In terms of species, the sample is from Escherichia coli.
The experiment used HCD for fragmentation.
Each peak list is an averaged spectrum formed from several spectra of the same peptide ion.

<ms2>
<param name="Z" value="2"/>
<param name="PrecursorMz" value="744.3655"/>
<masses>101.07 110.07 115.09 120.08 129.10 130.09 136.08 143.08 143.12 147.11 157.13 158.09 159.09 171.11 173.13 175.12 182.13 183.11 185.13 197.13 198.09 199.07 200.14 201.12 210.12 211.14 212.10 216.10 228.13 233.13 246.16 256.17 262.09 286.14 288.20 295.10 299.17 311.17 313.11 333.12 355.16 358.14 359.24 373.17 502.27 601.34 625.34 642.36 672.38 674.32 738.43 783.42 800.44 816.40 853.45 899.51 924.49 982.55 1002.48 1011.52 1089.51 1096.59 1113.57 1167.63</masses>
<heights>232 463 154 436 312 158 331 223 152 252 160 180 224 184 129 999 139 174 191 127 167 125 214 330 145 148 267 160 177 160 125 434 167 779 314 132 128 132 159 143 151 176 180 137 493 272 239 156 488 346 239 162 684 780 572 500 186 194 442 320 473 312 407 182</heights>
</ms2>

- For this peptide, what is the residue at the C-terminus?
  It is arginine (R).

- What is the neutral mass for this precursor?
  With 1.00728 as the proton mass, (m/z − 1.00728) × 2 = 1486.716 Da.

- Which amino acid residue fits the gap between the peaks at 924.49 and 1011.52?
  Peak-to-peak difference 87.03; matches serine (S), residue mass 87.03.

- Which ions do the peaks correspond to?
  {"175.12": "y1", "288.20": "y2", "625.34": "y5", "738.43": "y6", "853.45": "y7", "924.49": "y8", "1011.52": "y9", "216.10": "b2", "158.09": "y1-NH3", "198.09": "b2-H2O", "199.07": "b2-NH3", "313.11": "b3-NH3", "101.07": "a1", "110.07": "Imm-H", "120.08": "Imm-F"}

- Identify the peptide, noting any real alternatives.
  QSNFSADIAHEIR 0.99

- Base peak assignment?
  The ion observed at m/z 175.12 is y1. It represents the last residue (R), charge 1+.

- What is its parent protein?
  Sensor histidine kinase CusS (cusS, P77485), residues 262 to 274.

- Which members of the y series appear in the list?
  y1, y2, y5, y6, y7, y8 and y9.